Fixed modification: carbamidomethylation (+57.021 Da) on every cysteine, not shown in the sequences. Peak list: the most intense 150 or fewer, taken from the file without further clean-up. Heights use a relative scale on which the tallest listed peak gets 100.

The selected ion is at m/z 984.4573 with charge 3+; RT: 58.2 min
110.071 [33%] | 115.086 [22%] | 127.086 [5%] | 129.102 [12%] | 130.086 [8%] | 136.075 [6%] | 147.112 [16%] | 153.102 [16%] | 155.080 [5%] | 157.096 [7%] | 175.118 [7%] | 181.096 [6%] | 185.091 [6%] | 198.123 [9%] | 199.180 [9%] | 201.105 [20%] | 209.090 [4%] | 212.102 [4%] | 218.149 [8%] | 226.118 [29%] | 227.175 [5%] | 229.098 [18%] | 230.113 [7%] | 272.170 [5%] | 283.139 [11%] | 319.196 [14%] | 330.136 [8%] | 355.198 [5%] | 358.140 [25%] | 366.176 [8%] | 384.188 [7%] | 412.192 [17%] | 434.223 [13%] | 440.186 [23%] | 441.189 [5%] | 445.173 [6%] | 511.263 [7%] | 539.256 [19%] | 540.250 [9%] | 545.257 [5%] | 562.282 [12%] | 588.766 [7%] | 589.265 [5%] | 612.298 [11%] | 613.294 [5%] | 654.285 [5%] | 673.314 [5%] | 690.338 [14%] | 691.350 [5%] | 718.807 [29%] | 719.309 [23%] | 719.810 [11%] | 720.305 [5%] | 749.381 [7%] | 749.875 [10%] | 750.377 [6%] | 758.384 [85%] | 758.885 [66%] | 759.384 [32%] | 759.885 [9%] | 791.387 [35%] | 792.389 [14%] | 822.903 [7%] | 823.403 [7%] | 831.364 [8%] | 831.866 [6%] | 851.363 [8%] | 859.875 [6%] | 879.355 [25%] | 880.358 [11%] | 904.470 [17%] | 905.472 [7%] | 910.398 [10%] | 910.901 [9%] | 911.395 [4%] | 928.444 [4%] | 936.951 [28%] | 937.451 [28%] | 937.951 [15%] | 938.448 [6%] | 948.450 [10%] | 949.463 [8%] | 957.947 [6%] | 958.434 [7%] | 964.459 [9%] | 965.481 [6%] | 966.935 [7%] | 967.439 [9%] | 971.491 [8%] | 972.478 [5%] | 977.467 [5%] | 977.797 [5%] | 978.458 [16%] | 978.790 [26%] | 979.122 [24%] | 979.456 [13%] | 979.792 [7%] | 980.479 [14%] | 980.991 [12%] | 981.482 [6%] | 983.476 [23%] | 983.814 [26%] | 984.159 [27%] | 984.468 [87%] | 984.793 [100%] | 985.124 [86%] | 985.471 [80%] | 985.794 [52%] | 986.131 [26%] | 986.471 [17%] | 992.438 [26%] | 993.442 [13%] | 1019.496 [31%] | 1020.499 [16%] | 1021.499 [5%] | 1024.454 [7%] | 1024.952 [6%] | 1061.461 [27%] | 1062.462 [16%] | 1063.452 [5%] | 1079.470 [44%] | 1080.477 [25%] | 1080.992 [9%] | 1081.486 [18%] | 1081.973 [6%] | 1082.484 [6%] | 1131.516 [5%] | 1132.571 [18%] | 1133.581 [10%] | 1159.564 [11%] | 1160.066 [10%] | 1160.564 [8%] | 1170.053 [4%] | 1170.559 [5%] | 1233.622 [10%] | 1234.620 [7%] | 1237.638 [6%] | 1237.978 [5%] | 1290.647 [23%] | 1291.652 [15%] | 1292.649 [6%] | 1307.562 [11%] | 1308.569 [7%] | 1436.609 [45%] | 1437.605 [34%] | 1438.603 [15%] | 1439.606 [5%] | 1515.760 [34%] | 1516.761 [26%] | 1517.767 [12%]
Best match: TSNHVGN(-17.03)GEISPMEPQGTLDITQQDTAK
Confidence: moderate, 70%
Measured neutral mass: 2950.350 Da
Annotation:
Imm-H	110.071
y1-H2O	129.102
y1-NH3	130.086
y1	147.112
int VG	157.096
int SP	185.091
int PQ-CO	198.123
int PM-CO	201.105
int TQ-H2O	212.102
y2	218.149
int PQ	226.118
int PM	229.098
int TQ	230.113
int PQG	283.139
y3	319.196
int PME	358.140
int PQGT	384.188
a4	412.192
y4	434.223
b4	440.186
b4 isotope	441.189
int SPME	445.173
a5	511.263
b5	539.256
y5-NH3	545.257
y5	562.282
b12++	588.766
b12++ isotope	589.265
int PQGTLD	612.298
b13++	654.285
y6-NH3	673.314
y6	690.338
b14++	718.807
b14++ isotope	719.309
b14++ 2nd isotope	719.810
b14++ 3rd isotope	720.305
y14-H2O++	749.381
y14-NH3++	749.875
y14-NH3++ isotope	750.377
y14++	758.384
y14++ isotope	758.885
y14++ 2nd isotope	759.384
y14++ 3rd isotope	759.885
y7	791.387
y7 isotope	792.389
y15++	822.903
y15++ isotope	823.403
b16++	831.364
b16++ isotope	831.866
b17-NH3++	851.363
b17++	859.875
b9	879.355
b9 isotope	880.358
y8	904.470
y8 isotope	905.472
b18++	910.398
b18++ isotope	910.901
b18++ 2nd isotope	911.395
y17-NH3++	928.444
y17++	936.951
y17++ isotope	937.451
y17++ 2nd isotope	937.951
y17++ 3rd isotope	938.448
b19++	966.935
b19++ isotope	967.439
p-H2O+++	978.458
p-H2O+++ isotope	978.790
p-H2O+++ 2nd isotope	979.122
p-H2O+++ 3rd isotope	979.456
b10	992.438
b10 isotope	993.442
y9	1019.496
y9 isotope	1020.499
y9 2nd isotope	1021.499
b20++	1024.454
b20++ isotope	1024.952
b11-H2O	1061.461
b11-H2O isotope	1062.462
b11	1079.470
b11 isotope	1080.477
b21++	1080.992
b21++ isotope	1081.486
b22++	1131.516
y10	1132.571
y10 isotope	1133.581
y11	1233.622
y11 isotope	1234.620
y12	1290.647
y12 isotope	1291.652
y12 2nd isotope	1292.649
b13	1307.562
b13 isotope	1308.569
b14	1436.609
b14 isotope	1437.605
b14 2nd isotope	1438.603
b14 3rd isotope	1439.606
y14	1515.760
y14 isotope	1516.761
y14 2nd isotope	1517.767

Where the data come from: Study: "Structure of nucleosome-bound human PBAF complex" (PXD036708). This sample is of Homo sapiens origin. Recorded for this sample: strain: Expi293F; material: purified recombinant PBAF complex bound to acetylated nucleosome; treatment: DSS cross-linking with ADP-BeF3. Proteolysis: trypsin. Precursors were fragmented using HCD; instrument: Q Exactive.